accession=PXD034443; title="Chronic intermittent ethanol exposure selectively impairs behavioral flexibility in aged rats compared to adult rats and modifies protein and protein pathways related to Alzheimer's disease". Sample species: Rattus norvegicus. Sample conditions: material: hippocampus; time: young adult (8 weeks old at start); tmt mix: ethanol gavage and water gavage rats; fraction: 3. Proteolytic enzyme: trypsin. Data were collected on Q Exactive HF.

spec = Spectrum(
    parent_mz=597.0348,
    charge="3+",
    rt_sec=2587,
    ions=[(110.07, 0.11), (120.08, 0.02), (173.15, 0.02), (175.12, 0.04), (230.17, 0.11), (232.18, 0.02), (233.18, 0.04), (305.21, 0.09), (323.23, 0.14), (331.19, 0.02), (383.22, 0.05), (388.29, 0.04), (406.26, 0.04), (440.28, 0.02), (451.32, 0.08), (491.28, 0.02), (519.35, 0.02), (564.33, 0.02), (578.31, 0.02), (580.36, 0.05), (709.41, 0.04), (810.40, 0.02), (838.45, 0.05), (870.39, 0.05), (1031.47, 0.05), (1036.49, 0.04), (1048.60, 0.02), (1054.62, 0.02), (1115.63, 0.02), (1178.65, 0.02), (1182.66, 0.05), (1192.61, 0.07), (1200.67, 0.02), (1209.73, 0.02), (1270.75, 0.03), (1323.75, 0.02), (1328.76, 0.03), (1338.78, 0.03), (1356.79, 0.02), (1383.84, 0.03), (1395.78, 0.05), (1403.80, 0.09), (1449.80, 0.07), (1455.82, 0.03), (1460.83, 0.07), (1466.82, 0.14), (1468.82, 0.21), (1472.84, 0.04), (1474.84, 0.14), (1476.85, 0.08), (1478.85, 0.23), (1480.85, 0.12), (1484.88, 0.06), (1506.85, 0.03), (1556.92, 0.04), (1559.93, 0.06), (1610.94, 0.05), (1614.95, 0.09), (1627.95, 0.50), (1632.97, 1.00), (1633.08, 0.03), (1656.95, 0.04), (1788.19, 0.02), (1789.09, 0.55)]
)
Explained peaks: 451.32 y1+; 580.36 y2+; 709.41 y3+; 838.45 y4+; 1270.75 y5+; 1383.84 y6+; 406.26 b1+; 519.35 b2+; 1209.73 b5+; 1338.78 b6+; 1789.09 prec+; 305.21 cleaved tag
Proposed sequence: (tmtpro)-TLK(tmtpro)EEEK(tmtpro)
Confidence: good, 90%
Other contenders: none
Calculated monoisotopic mass: 1788.0815 Da; Backbone bonds with an ion: 6 of 6; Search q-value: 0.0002; Neutral mass: 1788.083 Da